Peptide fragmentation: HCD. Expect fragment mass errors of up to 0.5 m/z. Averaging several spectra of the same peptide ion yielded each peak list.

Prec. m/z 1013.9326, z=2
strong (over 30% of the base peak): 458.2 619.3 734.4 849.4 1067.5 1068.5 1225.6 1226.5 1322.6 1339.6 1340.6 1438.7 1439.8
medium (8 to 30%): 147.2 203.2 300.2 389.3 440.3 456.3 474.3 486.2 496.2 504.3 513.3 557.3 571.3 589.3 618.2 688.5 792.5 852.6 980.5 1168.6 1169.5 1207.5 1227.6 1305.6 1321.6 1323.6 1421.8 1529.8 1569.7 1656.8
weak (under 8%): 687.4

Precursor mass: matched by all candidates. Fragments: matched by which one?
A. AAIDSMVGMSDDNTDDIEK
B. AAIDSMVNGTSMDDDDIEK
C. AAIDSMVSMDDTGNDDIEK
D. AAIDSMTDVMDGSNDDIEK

Which one? B, AAIDSMVNGTSMDDDDIEK.

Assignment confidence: very high, 99%
Identified fragments: y1 at 147.2 | y3 at 389.3 | b5-H2O at 440.3 | b5 at 458.2 | y4-H2O at 486.2 | y4 at 504.3 | b6-H2O at 571.3 | b6 at 589.3 | y5 at 619.3 | b7 at 688.5 | y6 at 734.4 | y7 at 849.4 | y8 at 980.5 | y9 at 1067.5 | y9 isotope at 1068.5 | y10 at 1168.6 | y10 isotope at 1169.5 | y11-H2O at 1207.5 | y11 at 1225.6 | y11 isotope at 1226.5 | y12-H2O at 1321.6 | y12-NH3 at 1322.6 | y12-NH3 isotope at 1323.6 | y12 at 1339.6 | y12 isotope at 1340.6 | y13 at 1438.7 | y13 isotope at 1439.8 | y14 at 1569.7 | y15 at 1656.8